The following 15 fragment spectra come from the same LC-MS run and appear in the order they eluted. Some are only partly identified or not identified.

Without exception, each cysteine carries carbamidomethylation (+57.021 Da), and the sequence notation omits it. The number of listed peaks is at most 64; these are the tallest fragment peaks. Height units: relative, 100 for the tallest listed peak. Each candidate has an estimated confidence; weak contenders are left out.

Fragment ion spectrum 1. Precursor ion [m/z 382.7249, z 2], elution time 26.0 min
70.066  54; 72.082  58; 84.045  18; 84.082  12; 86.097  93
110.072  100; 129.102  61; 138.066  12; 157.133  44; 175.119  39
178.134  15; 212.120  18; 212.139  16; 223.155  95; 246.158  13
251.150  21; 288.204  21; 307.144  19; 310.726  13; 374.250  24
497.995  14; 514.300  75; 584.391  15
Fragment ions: 175.119: y1 +R, 84.082: imm(K-NH3), 86.097: imm(L/I)
ID: KFLSGGR (35%)
Observed mass: 763.435 Da

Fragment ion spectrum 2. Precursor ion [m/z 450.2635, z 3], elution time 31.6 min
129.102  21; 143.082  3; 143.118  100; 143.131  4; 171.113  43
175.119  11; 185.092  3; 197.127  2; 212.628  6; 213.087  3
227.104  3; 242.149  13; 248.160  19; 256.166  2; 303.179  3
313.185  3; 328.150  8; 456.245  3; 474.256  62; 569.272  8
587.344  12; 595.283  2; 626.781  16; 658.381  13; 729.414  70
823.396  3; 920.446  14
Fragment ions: nothing assigned
ID: not identified
Observed mass: 1347.769 Da
A peptide near this m/z would explain some peaks: AVAALPETK (2+, m/z 450.26): 171.113: b2, 242.149: b3, 248.160: y2, 313.185: b4, 474.256: y4, 587.344: y5, 658.381: y6, 729.414: y7

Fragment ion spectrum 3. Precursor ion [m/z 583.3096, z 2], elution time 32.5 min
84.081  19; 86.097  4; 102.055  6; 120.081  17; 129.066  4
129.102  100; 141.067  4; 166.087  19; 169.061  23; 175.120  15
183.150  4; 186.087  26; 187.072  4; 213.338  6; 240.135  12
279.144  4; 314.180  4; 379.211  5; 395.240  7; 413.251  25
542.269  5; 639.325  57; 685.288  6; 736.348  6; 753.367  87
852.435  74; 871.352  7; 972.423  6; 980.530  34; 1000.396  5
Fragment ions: 175.120: y1 +R, 379.211: y3 +GF, 542.269: y4 +Y, 639.325: y5 +P, 753.367: y6 +N, 852.435: y7 +V, 980.530: y8 +K, 186.087: b2 +GQ, 314.180: b3 +K, 413.251: b4 +V, 169.061: b2-NH3, 395.240: b4-H2O, 84.081: imm(K-NH3), 120.081: imm(F)
ID: GQKVNPYGFR (99%)
Formula: C53H80N16O14
Observed mass: 1164.605 Da
Residues the ladder does not order: G1-Q2, G8-F9

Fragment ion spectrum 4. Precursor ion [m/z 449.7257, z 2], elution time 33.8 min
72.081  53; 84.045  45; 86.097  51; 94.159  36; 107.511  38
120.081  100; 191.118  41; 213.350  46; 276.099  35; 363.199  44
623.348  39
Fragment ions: 363.199: y3 +STR, 623.348: y5 +FI, 276.099: b2 +M(ox)Q, 84.045: imm(Q-NH3), 86.097: imm(L/I), 120.081: imm(F)
ID: M(ox)QFISTR (90%)
Formula: C38H63N11O12S
Observed mass: 897.437 Da
Residues the ladder does not order: M1-Q2, F3-I4, S5-R7

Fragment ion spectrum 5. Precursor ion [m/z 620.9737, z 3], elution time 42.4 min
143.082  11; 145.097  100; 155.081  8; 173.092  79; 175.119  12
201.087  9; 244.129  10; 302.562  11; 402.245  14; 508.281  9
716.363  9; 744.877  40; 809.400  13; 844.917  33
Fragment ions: 175.119: y1 +R, 402.245: y3 +VQ, 508.281: y8++, 716.363: y12++, 744.877: y13++ +G, 809.400: y14++ +E, 844.917: y15++ +A, 173.092: b2 +TA, 244.129: b3 +A, 155.081: b2-H2O, 145.097: a2, 143.082: internal AA, 201.087: internal AE
ID: TAAEGATEDQLTRDVQR (90%)
Formula: C74H125N25O31
Observed mass: 1859.899 Da
Residues the ladder does not order: T1-A2, A6-D9, Q10-D14, V15-Q16

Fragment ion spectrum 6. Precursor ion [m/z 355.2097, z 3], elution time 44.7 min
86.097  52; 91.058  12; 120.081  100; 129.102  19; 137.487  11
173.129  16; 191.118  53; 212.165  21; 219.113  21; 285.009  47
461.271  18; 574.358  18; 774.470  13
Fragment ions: 461.271: y4, 574.358: y5 +I, 774.470: y7 +SI, 219.113: b2 +AF, 129.102: y1-H2O, 191.118: a2, 86.097: imm(L/I), 120.081: imm(F)
ID: AFASIIEGKK (90%)
Formula: C49H82N12O14
Observed mass: 1062.607 Da
Residues the ladder does not order: A1-F2, S4-I5, E7-K10

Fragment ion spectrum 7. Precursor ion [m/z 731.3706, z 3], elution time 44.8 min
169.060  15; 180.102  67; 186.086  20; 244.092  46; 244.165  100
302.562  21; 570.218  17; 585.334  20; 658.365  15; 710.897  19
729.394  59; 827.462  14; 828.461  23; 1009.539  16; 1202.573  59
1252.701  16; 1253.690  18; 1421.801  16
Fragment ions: 244.165: y2 +PK, 585.334: y6, 827.462: y8 +EL, 1252.701: y12, 710.897: y14++ +PA, 186.086: b2 +AN, 169.060: b2-NH3
ID: ANQDQNTPAPAEKELAQAAPK (90%)
Formula: C92H150N28O34
Observed mass: 2191.090 Da
Residues the ladder does not order: A1-N2, Q3-T7, P8-A9, P10-K13, E14-L15, A16-A19, P20-K21

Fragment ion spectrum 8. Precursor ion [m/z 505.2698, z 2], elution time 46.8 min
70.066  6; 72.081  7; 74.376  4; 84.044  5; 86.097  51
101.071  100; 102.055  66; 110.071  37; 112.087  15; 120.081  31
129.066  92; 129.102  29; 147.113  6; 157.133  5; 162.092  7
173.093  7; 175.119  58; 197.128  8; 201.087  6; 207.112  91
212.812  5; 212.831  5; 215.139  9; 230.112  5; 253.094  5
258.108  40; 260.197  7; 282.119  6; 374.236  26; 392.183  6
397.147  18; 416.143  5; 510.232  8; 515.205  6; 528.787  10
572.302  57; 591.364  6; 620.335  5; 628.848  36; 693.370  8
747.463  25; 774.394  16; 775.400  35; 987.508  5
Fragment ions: nothing assigned
ID: no reliable match
Observed mass: 1008.525 Da

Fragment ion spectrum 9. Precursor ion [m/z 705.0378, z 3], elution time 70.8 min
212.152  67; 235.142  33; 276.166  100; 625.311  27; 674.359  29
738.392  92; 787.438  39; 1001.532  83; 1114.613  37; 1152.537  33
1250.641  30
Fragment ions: 276.166: y2 +TR, 674.359: y7, 787.438: y8 +I, 1001.532: y10 +DV, 1114.613: y11 +I
ID: LKADESFAHIDVIGGNVATR (90%)
Formula: C92H149N27O30
Observed mass: 2112.092 Da
Residues the ladder does not order: L1-H9, D11-V12, G14-A18, T19-R20

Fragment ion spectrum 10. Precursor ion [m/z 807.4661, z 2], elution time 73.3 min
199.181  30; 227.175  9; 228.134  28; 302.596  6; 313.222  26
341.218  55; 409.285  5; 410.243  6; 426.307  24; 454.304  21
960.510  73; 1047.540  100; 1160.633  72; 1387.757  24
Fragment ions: 960.510: y9, 1047.540: y10 +S, 1160.633: y11 +I, 1387.757: y14 +GGI, 227.175: b2 +LI, 341.218: b4 +GG, 454.304: b5 +I, 199.181: a2, 313.222: a4, 426.307: a5, 228.134: internal VQ
ID: LIGGIISPTTGTVQTR (90%)
Formula: C70H124N20O23
Observed mass: 1612.918 Da
Residues the ladder does not order: P8-R16

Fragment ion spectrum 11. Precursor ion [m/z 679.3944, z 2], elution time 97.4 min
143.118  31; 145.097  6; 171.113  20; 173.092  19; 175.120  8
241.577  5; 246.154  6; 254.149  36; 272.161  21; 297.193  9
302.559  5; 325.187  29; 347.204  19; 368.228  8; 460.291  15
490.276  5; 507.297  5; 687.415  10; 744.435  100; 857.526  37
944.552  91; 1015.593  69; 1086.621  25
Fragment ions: 175.120: y1 +R, 246.154: y2 +A, 347.204: y3 +T, 460.291: y4 +L, 687.415: y6 +NL, 744.435: y7 +G, 857.526: y8 +L, 944.552: y9 +S, 1015.593: y10 +A, 1086.621: y11 +A, 171.113: b2 +GL, 272.161: b3 +T, 254.149: b3-H2O, 325.187: b4-H2O, 143.118: a2, 145.097: internal TA-CO, 173.092: internal TA
ID: GLTAASLGNLLTAR (99%)
Formula: C58H104N18O19
Observed mass: 1356.774 Da
Residues the ladder does not order: G1-L2, N9-L10

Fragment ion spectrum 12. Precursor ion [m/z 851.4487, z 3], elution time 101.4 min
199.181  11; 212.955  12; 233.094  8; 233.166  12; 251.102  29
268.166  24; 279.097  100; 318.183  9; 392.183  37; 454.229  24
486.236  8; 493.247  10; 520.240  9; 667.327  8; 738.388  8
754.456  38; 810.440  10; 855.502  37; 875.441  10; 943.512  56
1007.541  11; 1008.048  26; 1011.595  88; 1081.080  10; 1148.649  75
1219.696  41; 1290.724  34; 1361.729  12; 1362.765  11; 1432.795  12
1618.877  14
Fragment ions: 754.456: y7, 855.502: y8 +T, 1011.595: y10 +GV, 1148.649: y11 +H, 1219.696: y12 +A, 1290.724: y13 +A, 1432.795: y15 +AA, 1618.877: y17 +AD, 943.512: y20++ +PAV, 1007.541: y22++ +GA, 1081.080: y23++ +F, 279.097: b2 +YD, 392.183: b3 +L, 251.102: a2, 268.166: internal PAV, 318.183: internal LFG, 454.229: internal PAVAD
ID: YDLFGAPAVADAAAAHGVTPAQAVLR (90%)
Formula: C115H178N32O34
Observed mass: 2551.324 Da
Residues the ladder does not order: Y1-D2, G5-A6, P7-V9, A10-D11, G17-V18, P20-R26

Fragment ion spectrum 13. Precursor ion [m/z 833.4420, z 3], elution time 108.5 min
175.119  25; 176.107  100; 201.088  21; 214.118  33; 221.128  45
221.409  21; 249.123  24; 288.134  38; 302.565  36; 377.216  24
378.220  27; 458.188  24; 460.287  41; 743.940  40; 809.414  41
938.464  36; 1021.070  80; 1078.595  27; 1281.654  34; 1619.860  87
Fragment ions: nothing assigned
ID: not identified
Observed mass: 2497.304 Da

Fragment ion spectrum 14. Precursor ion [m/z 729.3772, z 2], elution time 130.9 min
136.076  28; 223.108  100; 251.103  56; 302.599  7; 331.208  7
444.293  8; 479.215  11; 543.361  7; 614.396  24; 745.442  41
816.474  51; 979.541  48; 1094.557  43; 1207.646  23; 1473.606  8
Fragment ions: 331.208: y3 +VGR, 444.293: y4 +I, 543.361: y5 +V, 614.396: y6 +A, 745.442: y7 +M, 816.474: y8 +A, 979.541: y9 +Y, 1094.557: y10 +D, 1207.646: y11 +L, 251.103: b2 +SY, 479.215: b4 +LD, 223.108: a2, 136.076: imm(Y)
ID: SYLDYAMAVIVGR (99%)
Formula: C66H104N16O19S
Observed mass: 1456.740 Da
Residues the ladder does not order: S1-Y2, V11-R13

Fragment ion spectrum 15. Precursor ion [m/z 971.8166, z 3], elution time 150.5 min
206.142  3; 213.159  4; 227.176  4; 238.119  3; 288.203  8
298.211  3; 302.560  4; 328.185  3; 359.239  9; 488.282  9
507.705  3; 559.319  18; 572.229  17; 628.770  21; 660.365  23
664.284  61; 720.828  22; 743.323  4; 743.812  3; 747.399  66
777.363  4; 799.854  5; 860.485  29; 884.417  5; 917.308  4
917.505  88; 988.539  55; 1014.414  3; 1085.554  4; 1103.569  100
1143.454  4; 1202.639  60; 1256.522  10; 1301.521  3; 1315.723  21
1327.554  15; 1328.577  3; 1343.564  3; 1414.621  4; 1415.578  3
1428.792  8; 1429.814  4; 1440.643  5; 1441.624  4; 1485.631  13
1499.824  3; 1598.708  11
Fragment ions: nothing assigned
ID: no peptide assigned
Observed mass: 2912.428 Da

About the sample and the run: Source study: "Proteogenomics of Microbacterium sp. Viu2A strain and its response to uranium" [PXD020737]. Source organism: Microbacterium sp. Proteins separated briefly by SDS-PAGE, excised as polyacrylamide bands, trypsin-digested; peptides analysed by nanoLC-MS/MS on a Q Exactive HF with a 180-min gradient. Recorded for this sample: strain: Viu2A. The digesting enzyme was trypsin. The mass spectrometer used for acquisition was Q Exactive HF.